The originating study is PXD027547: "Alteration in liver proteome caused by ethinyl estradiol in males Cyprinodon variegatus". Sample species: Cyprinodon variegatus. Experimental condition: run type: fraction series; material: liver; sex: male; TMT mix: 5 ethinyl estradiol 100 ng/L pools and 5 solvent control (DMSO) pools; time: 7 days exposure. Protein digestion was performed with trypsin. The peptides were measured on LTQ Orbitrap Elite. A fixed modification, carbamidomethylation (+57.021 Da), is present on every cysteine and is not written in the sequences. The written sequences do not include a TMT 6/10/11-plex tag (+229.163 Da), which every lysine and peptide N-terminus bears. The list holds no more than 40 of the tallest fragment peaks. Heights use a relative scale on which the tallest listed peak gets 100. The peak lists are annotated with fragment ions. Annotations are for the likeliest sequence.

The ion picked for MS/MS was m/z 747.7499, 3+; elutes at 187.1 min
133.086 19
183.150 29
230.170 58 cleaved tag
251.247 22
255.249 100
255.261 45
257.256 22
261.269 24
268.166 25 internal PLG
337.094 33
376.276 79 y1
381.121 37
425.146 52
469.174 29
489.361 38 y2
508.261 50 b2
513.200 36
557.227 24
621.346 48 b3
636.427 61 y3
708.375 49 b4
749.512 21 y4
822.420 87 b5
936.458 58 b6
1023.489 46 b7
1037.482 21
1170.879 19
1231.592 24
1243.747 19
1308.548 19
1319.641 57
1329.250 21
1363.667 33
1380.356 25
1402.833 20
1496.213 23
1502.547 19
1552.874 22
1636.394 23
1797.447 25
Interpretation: YDLSNNSPLGMALFLK
Confidence in the match: 99%
Alternatives: nothing close
Formula: C97[13C]8H167N21[15N]2O28S; Theoretical neutral mass: 2240.2281 Da; Precursor error: -0.1 ppm; Cleavages seen: 10 of 15; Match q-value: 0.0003; Residues the ladder does not order: Y1-D2, P8-A12